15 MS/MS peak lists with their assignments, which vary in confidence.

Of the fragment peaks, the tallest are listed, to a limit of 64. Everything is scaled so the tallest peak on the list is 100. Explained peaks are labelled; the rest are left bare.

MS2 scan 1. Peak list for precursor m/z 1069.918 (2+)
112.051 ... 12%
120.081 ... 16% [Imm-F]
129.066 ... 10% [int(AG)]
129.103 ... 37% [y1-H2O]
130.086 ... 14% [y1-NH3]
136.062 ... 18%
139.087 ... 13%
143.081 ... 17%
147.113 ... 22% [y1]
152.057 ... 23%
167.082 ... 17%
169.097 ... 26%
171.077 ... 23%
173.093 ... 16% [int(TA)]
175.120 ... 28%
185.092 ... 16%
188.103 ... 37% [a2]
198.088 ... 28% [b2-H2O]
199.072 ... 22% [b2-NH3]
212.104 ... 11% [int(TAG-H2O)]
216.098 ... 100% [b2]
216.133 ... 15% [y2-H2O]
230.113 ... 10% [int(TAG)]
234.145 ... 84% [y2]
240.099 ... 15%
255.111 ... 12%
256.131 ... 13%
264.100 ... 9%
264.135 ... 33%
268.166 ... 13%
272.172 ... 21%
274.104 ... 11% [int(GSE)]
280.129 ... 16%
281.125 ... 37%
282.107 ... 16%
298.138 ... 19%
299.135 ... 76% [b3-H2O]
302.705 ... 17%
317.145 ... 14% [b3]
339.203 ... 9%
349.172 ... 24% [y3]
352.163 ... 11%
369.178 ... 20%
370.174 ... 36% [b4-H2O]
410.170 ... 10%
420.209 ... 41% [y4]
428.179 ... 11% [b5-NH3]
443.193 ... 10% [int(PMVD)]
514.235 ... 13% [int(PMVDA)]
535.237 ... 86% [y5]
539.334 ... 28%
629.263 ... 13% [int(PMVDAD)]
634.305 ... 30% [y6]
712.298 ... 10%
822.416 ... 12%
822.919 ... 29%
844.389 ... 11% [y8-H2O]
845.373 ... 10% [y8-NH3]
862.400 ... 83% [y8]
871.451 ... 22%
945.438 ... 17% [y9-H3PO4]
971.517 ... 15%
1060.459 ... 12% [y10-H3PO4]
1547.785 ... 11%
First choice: NTTAGSEGFDDT[Phospho]PMVDADSK as its M+1 isotope
Reliability: high, 98%

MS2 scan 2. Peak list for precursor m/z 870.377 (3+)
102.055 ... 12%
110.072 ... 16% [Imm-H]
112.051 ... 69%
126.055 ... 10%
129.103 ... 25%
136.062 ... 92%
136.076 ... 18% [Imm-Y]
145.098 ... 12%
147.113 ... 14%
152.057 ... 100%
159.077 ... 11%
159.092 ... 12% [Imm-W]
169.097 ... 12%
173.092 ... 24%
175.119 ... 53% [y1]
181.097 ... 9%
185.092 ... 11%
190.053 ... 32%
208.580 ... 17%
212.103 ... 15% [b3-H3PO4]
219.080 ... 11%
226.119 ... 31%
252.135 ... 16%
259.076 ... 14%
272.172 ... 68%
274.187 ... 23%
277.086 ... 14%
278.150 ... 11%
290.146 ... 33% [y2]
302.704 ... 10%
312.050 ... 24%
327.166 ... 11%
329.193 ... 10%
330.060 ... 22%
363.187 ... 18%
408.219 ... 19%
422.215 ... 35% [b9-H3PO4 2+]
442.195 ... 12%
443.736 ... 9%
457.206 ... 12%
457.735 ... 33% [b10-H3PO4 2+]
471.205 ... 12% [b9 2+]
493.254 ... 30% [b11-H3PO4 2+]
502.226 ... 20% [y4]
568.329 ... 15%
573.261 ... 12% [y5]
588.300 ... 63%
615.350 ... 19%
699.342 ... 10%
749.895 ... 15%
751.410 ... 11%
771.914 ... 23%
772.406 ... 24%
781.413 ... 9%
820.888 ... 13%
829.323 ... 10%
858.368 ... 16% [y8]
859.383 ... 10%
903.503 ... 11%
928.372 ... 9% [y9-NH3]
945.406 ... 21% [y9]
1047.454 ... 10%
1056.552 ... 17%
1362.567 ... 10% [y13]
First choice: AAS[Phospho]PRPGSHAAYGSSWSGNNAPDDR as its M+1 isotope
Reliability: medium, 75%
Also possible: AASPRPGS[Phospho]HAAYGSSWSGNNAPDDR as its M+1 isotope (very low, 15%)
Same sequence; the site is what is uncertain.

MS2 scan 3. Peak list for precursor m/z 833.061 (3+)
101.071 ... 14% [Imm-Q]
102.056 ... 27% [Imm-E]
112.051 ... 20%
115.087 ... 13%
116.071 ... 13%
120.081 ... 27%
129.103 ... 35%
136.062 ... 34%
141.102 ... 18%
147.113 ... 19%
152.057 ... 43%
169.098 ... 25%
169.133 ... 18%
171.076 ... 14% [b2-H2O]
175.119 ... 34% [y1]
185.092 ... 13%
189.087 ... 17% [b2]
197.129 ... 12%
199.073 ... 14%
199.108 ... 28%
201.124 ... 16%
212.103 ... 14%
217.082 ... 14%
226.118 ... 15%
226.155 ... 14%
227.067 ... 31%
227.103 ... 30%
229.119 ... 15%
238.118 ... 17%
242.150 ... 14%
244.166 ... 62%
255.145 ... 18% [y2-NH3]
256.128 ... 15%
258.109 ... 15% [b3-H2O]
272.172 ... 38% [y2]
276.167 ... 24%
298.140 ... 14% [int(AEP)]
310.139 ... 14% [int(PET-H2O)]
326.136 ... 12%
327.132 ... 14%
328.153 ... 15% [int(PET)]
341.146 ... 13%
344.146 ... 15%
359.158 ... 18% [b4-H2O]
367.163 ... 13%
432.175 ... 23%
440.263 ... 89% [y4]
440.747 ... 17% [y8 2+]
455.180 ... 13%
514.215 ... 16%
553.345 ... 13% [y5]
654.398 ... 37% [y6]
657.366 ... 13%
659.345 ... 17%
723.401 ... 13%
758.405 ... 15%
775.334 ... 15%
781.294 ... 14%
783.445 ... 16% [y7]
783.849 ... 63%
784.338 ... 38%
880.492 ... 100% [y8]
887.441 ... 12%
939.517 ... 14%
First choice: STSTLQSVSETQS[Phospho]AEPETLPAPR as its M+1 isotope
Reliability: low, 40%
Also possible: STSTLQS[Phospho]VSETQSAEPETLPAPR as its M+1 isotope (very low, 15%); STS[Phospho]TLQSVSETQSAEPETLPAPR as its M+1 isotope (very low, 10%); STSTLQSVSET[Phospho]QSAEPETLPAPR as its M+1 isotope (very low, 5%)
Same sequence; the site is what is uncertain.

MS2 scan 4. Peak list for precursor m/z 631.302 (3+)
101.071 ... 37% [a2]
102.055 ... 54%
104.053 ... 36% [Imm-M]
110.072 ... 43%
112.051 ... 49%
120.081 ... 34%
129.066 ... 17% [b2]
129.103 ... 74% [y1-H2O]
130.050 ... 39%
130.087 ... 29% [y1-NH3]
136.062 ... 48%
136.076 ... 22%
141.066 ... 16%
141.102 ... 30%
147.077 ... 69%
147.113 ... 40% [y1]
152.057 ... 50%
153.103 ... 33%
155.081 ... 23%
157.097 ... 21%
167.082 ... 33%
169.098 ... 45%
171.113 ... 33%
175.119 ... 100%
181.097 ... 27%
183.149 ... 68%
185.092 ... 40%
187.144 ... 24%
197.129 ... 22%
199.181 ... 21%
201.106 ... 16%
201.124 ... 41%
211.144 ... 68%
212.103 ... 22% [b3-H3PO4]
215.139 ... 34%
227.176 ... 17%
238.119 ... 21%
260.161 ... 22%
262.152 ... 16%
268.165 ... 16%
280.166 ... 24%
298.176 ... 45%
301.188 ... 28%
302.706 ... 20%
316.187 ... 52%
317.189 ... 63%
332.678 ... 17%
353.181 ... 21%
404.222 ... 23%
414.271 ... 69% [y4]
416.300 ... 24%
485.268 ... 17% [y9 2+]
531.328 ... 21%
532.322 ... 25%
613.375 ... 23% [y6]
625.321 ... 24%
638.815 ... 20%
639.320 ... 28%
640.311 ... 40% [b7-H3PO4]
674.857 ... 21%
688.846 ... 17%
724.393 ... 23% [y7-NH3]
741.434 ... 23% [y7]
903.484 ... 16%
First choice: AGT[Phospho]PISMPSPMQAQPAVK as its M+1 isotope
Reliability: low, 45%
Also possible: AGTPISMPS[Phospho]PMQAQPAVK as its M+1 isotope (very low, 25%); AGTPIS[Phospho]MPSPMQAQPAVK as its M+1 isotope (very low, 20%)
Same sequence; the site is what is uncertain.

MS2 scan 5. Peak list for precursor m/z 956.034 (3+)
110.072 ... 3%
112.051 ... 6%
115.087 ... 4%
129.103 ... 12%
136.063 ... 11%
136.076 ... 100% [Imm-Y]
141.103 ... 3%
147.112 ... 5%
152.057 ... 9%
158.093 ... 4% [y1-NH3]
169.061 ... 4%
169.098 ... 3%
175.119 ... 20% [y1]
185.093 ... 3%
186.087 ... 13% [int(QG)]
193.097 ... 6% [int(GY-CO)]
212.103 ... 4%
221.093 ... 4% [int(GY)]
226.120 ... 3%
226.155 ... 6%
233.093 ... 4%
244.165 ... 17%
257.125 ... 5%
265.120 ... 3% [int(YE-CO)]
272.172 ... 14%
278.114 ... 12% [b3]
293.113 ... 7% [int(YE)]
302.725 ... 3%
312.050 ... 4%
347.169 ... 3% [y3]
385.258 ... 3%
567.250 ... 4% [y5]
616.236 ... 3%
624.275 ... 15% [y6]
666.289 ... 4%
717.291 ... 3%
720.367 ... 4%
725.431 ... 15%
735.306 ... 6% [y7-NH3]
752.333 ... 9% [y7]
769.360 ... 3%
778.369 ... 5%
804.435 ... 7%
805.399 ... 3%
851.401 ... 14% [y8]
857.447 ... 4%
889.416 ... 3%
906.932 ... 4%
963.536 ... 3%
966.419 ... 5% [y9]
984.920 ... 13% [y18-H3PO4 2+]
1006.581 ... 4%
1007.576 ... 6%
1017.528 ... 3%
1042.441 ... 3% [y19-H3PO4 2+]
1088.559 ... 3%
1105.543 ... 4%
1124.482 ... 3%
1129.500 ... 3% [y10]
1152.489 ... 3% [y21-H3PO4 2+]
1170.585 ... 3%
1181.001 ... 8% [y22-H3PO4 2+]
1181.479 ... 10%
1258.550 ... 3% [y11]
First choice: GGYEGGYDGSRPES[Phospho]DEYDVQGGYGDR as its M+1 isotope
Reliability: low, 55%
Also possible: GGYEGGYDGS[Phospho]RPESDEYDVQGGYGDR as its M+1 isotope (low, 45%)
Same sequence; the site is what is uncertain.

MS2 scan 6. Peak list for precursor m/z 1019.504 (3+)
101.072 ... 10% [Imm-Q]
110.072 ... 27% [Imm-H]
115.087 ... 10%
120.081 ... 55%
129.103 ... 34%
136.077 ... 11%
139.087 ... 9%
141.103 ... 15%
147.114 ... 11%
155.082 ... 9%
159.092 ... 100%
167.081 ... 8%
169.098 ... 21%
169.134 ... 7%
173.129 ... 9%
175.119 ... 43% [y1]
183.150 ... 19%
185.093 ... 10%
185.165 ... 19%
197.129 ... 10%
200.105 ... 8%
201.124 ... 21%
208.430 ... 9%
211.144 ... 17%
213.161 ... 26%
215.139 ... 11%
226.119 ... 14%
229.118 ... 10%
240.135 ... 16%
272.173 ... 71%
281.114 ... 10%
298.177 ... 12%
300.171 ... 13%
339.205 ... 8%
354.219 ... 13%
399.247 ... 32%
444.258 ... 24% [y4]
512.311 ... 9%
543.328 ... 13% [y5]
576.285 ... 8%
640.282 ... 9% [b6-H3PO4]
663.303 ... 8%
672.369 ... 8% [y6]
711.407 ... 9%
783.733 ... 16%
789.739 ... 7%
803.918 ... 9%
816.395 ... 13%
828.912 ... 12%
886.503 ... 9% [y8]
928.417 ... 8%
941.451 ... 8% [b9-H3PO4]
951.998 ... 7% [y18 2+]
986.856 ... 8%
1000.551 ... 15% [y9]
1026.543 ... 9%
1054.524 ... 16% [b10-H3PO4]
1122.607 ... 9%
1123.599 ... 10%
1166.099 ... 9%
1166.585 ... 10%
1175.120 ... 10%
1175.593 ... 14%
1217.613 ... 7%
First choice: GNS[Phospho]RQDSLTIPLSPSVANHNTIEVPATR as its M+2 isotope
Reliability: low, 45%
Also possible: GNS[Phospho]RQDSLTIPLSPSVAN[Deamidated]HNTIEVPATR as its M+1 isotope (very low, 25%); GNSRQDS[Phospho]LTIPLSPSVANHNTIEVPATR as its M+2 isotope (very low, 10%); GNSRQDSLT[Phospho]IPLSPSVANHNTIEVPATR as its M+2 isotope (very low, 5%)

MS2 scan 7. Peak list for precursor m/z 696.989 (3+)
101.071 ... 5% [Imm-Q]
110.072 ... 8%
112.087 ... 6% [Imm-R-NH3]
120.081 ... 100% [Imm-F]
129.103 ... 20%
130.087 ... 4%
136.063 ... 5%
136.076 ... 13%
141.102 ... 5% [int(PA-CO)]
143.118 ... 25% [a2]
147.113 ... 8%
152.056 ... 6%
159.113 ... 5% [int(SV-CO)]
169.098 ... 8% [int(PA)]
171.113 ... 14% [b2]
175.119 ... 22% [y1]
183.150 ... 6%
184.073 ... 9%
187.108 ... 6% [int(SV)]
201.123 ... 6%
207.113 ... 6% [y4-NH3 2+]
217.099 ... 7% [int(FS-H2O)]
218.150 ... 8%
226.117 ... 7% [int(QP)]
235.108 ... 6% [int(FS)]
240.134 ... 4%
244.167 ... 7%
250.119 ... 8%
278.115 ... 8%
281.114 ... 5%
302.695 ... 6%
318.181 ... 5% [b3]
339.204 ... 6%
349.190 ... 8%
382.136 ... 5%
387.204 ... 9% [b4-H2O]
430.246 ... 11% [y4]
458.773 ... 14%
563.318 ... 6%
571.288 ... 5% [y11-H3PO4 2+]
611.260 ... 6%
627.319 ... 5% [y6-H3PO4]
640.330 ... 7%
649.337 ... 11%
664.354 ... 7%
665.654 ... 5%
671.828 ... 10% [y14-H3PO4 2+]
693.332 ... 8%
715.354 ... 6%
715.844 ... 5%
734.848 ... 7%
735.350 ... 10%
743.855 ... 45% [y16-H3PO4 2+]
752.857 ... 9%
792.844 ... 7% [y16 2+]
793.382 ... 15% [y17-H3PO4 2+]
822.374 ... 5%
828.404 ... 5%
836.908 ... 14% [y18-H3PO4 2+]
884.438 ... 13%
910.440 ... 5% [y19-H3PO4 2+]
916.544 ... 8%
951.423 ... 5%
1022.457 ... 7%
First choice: GLFSVGSGGSSSPSRS[Phospho]QPASR as its M+1 isotope
Reliability: low, 40%
Also possible: GLFSVGSGGSSS[Phospho]PSRSQPASR as its M+1 isotope (very low, 35%); GLFSVGSGGSSSPS[Phospho]RSQPASR as its M+1 isotope (very low, 10%); GLFSVGSGGSS[Phospho]SPSRSQPASR as its M+1 isotope (very low, 10%)
Same sequence; the site is what is uncertain.

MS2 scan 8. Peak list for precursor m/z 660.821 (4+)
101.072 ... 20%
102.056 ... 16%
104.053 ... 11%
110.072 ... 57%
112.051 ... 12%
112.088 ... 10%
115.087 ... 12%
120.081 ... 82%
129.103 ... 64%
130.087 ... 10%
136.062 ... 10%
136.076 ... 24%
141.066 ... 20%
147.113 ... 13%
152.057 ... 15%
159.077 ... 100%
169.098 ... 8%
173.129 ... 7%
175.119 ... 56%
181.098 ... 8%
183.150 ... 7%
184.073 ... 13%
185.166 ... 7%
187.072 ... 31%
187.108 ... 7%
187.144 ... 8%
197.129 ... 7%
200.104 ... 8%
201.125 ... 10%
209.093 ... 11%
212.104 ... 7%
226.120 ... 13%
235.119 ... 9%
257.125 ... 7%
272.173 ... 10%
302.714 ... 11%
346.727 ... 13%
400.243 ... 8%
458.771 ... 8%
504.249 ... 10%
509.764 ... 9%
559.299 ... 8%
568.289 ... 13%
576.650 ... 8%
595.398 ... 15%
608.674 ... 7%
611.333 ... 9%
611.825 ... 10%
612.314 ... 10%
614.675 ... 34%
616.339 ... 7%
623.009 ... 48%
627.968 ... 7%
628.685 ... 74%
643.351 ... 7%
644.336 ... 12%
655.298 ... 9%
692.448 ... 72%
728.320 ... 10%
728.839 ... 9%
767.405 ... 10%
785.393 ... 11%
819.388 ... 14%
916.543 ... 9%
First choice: unidentified

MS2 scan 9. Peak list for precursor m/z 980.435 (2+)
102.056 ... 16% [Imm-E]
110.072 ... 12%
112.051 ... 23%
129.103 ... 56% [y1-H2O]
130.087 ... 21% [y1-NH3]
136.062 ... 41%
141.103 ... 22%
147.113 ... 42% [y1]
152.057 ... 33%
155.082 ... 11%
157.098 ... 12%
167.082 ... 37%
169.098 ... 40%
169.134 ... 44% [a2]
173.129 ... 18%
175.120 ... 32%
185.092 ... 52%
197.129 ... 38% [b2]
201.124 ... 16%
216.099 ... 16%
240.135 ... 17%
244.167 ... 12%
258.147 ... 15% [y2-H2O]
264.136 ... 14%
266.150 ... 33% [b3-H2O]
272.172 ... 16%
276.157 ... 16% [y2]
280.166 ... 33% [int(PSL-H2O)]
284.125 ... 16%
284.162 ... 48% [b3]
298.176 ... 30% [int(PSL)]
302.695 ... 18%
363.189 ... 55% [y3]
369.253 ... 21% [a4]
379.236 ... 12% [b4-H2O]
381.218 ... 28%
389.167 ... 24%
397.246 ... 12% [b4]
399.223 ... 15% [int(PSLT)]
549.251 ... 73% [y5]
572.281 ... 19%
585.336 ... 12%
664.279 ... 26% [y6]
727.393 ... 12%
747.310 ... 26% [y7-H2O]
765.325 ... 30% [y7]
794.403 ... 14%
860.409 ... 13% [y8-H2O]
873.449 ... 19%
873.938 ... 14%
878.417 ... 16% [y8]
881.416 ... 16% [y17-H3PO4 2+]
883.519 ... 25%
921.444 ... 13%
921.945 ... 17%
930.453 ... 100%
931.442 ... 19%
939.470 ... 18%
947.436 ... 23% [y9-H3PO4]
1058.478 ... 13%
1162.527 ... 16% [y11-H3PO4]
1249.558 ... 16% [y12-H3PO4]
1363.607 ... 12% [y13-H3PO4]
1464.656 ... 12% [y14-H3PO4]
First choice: VPSLTNSSQS[Phospho]ITDGESEK as its M+1 isotope
Reliability: fairly high, 85%
Also possible: VPSLTNSS[Phospho]QSITDGESEK as its M+1 isotope (very low, 10%)
Same sequence; the site is what is uncertain.

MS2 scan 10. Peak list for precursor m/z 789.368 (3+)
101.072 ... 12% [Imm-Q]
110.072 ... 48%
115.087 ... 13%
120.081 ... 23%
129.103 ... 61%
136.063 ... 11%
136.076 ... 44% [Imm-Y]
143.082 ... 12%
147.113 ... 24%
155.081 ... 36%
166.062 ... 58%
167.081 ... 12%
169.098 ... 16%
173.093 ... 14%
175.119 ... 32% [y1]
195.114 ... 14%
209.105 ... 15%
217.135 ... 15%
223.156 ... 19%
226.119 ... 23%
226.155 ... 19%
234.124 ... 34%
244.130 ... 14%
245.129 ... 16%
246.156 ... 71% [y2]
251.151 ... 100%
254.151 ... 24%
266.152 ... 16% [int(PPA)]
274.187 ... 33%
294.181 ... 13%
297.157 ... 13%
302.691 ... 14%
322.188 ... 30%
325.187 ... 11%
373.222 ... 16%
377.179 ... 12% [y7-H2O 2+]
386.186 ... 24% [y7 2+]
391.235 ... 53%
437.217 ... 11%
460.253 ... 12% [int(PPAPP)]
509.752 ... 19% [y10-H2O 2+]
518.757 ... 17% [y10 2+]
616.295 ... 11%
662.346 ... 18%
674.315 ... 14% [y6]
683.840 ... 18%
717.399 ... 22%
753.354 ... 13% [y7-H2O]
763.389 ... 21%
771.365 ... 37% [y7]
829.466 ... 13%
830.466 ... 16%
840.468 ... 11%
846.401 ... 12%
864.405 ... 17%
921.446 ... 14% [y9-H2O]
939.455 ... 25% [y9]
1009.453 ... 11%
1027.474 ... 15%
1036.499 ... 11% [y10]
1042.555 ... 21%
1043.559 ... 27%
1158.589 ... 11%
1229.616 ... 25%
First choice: LKDEYEAQGLT[Phospho]PPAPPSEDAR as its M+2 isotope
Reliability: low, 55%
Also possible: LKDEY[Phospho]EAQGLTPPAPPSEDAR as its M+2 isotope (very low, 30%)
Same sequence; the site is what is uncertain.

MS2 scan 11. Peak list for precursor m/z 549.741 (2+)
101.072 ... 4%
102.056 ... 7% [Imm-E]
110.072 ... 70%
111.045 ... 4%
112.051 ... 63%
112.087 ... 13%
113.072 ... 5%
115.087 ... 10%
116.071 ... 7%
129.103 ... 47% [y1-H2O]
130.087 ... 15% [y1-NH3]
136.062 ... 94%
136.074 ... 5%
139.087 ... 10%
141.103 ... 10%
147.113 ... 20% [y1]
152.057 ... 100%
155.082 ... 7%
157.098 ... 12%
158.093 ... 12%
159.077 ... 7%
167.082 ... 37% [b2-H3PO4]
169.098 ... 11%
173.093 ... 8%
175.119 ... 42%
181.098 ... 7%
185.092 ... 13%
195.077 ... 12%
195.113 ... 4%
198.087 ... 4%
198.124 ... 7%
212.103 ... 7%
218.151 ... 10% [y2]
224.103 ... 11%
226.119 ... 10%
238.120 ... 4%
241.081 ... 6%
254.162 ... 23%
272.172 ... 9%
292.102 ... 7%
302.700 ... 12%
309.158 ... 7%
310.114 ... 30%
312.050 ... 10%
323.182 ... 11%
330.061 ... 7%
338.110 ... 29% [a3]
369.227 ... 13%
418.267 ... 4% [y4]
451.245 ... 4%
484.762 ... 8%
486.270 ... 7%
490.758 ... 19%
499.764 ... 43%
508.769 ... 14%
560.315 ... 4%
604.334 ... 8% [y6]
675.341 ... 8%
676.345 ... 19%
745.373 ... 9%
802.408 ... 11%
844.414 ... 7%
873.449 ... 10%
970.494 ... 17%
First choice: S[Phospho]PTEADVTAK
Reliability: low, 40%
Also possible: SPT[Phospho]EADVTAK (very low, 20%)
Same sequence; the site is what is uncertain.

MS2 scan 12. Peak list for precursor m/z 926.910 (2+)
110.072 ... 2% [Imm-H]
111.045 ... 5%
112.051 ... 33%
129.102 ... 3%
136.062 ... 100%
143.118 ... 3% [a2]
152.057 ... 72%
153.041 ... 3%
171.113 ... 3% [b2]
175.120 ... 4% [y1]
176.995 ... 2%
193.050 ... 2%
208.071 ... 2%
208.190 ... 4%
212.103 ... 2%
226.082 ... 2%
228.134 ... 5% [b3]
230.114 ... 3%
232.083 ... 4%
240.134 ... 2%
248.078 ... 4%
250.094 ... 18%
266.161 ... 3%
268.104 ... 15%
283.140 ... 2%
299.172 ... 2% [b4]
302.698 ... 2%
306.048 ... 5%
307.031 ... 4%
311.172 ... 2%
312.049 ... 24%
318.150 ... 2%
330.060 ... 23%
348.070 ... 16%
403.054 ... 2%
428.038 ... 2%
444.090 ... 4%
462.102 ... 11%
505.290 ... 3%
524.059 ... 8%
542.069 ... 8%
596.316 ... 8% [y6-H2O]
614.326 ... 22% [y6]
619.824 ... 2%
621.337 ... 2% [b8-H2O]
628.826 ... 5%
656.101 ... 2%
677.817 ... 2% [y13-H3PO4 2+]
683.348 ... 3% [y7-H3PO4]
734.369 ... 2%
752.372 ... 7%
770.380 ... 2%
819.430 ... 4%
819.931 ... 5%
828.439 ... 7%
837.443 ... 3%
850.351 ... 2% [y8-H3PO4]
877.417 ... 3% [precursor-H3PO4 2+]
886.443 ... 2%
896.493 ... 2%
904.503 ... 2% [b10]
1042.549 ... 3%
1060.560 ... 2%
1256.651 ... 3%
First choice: AVGATPAAHKS[Phospho]S[Phospho]PPSASR as its M+1 isotope
Reliability: medium, 70%
Also possible: AVGAT[Phospho]PAAHKSS[Phospho]PPSASR as its M+1 isotope (very low, 5%); AVGATPAAHKS[Phospho]SPPSAS[Phospho]R as its M+1 isotope (very low, 5%); AVGATPAAHKS[Phospho]SPPS[Phospho]ASR as its M+1 isotope (very low, 5%)
Same sequence; the site is what is uncertain.

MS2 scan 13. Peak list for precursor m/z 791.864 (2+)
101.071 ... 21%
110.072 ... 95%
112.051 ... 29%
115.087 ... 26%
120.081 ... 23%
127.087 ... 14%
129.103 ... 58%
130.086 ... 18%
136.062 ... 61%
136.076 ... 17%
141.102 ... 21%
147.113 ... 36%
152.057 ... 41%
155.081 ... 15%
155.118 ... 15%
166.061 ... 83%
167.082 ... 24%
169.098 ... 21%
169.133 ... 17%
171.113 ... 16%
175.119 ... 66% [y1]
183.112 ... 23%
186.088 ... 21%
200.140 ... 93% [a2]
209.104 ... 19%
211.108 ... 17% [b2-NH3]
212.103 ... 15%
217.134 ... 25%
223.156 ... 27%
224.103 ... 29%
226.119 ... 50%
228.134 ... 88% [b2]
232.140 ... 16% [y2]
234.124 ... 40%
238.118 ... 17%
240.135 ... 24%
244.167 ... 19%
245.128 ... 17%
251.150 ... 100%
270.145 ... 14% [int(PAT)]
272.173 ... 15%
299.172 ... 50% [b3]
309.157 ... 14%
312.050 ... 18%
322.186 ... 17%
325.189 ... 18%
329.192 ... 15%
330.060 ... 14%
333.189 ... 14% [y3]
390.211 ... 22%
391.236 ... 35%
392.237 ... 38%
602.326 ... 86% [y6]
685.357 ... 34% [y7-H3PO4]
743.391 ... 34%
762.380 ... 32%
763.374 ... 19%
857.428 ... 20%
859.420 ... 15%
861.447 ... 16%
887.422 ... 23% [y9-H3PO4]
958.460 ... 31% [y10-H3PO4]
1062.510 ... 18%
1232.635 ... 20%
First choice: NLANLASDT[Phospho]PATTGR as its M+1 isotope
Reliability: low, 50%
Also possible: NLANLAS[Phospho]DTPATTGR as its M+1 isotope (very low, 35%); NLAN[Deamidated]LAS[Phospho]DTPATTGR (very low, 5%)

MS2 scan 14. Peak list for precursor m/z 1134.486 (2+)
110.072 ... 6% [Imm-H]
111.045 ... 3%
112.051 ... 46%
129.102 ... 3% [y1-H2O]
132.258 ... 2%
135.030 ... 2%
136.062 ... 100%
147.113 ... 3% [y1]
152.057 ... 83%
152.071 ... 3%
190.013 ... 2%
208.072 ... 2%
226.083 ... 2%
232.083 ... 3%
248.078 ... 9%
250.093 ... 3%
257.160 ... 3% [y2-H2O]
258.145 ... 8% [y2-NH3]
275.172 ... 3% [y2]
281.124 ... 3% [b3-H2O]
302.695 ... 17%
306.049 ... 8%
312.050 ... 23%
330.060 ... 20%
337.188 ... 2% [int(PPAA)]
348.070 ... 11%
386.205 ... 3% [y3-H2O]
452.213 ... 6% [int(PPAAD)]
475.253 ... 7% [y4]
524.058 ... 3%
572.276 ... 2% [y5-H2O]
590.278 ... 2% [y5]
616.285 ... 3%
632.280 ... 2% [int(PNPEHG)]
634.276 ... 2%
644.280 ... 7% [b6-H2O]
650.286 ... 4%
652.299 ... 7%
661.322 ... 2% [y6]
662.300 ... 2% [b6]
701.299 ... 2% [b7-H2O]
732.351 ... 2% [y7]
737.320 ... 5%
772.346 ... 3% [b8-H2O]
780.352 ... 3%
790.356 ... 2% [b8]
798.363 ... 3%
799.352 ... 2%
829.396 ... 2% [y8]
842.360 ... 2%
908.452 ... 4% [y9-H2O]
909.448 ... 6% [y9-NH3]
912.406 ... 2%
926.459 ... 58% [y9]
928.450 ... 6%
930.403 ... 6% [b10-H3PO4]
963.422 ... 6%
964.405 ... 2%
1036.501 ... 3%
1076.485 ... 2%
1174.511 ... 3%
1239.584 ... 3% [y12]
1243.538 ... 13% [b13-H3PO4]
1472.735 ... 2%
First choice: SPNPEHGAS[Phospho]APTDPPAADAEQK as its M+1 isotope
Reliability: medium, 65%
Also possible: S[Phospho]PNPEHGASAPTDPPAADAEQK as its M+1 isotope (very low, 30%)
Same sequence; the site is what is uncertain.

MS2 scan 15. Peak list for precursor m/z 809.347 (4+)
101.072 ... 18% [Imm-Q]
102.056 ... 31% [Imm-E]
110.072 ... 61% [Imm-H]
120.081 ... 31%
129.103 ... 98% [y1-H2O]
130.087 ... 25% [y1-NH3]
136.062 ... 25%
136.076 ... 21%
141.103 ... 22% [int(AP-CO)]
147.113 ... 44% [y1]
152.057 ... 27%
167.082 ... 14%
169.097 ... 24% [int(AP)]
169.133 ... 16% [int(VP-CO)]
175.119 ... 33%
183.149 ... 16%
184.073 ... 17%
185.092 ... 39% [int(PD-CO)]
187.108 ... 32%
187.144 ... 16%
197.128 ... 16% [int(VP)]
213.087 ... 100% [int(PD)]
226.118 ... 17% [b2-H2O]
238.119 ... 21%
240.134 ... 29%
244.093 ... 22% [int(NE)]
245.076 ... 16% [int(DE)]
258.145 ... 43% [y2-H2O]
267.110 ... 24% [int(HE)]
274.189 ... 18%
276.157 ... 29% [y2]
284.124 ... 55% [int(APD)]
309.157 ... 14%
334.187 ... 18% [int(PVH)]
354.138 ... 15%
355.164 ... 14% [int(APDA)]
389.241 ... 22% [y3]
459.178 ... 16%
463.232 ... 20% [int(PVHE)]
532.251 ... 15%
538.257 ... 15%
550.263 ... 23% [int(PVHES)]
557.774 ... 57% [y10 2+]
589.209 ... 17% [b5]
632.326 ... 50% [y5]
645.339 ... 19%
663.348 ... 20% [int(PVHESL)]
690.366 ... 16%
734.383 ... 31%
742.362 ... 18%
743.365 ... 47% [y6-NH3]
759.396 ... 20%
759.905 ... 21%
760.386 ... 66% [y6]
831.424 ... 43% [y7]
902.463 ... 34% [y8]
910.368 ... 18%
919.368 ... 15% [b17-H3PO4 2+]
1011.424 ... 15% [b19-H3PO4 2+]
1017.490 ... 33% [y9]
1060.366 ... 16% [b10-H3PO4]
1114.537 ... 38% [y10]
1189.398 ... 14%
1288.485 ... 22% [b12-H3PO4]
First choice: KDDDDS[Phospho]ESADEVPVHESLAPDAAQNEIEK as its M+1 isotope
Reliability: low, 55%
Also possible: KDDDDSES[Phospho]ADEVPVHESLAPDAAQNEIEK as its M+1 isotope (low, 40%)
Same sequence; the site is what is uncertain.

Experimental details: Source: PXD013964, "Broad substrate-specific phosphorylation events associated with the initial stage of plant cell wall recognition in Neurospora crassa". Sample source (organism): Neurospora crassa. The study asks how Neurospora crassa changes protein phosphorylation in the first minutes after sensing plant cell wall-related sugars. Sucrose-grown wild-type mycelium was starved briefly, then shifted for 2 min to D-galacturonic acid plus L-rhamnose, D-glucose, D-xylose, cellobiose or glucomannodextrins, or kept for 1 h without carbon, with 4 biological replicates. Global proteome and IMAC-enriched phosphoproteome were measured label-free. Enzymatic digestion was performed using trypsin. Data were collected on Q Exactive.